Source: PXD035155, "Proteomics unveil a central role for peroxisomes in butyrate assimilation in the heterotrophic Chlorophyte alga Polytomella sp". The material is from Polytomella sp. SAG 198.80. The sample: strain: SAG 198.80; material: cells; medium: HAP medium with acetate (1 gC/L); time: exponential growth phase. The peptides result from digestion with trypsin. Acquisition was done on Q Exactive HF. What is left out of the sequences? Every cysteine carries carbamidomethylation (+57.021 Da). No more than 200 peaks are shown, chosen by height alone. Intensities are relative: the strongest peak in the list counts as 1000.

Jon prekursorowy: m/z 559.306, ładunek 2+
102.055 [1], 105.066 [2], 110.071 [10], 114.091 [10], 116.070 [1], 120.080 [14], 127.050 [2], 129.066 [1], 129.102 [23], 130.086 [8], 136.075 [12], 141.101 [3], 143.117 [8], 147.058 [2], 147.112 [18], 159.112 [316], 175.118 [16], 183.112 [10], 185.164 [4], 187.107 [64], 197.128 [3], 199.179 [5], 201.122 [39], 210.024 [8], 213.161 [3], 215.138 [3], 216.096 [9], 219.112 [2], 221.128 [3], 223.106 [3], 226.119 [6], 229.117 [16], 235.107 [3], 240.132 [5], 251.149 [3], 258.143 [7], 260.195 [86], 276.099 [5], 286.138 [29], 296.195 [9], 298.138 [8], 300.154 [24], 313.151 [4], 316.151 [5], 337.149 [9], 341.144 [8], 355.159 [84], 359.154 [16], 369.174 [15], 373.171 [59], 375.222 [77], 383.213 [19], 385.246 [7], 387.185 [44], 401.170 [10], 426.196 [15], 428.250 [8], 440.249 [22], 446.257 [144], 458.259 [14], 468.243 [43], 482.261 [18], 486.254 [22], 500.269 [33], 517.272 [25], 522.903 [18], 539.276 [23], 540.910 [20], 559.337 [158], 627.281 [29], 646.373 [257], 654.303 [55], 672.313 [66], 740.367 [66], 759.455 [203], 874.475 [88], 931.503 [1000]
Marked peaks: 147.112 = y(1) | 260.195 = y(2) | 375.222 = y(3) | 446.257 = y(4) | 646.373 = y(6) | 759.455 = y(7) | 874.475 = y(8) | 931.503 = y(9) | 187.107 = b(2) | 359.154 = b(4) | 129.102 = y(1)-H2O | 130.086 = y(1)-NH3 | 428.250 = y(4)-H2O | 226.119 = b(3)-H2O | 341.144 = b(4)-H2O | 159.112 = a(2) | 183.112 = int LS-H2O | 201.122 = int LS | 229.117 = int DL | 286.138 = int GDL | 298.138 = int DLS-H2O | 300.154 = int IAD | 316.151 = int DLS | 373.171 = int GDLS | 387.185 = int SIAD
Possible sequences:
  SVGDLSIADLK (firm, 99%)
PTMs: none | Molecular formula: C48H84N12O18 | Monoisotopic mass: 1116.6027 Da | Matched intensity: 73% | Backbone bonds with an ion: 8 of 10 | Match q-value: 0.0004 | Protein: Phosphoglycerate kinase (A6XGS2) | Location: 40-50 | Precursor neutral mass: 1116.597 Da | Residues whose order the peaks leave open: S1-V2, S6-I7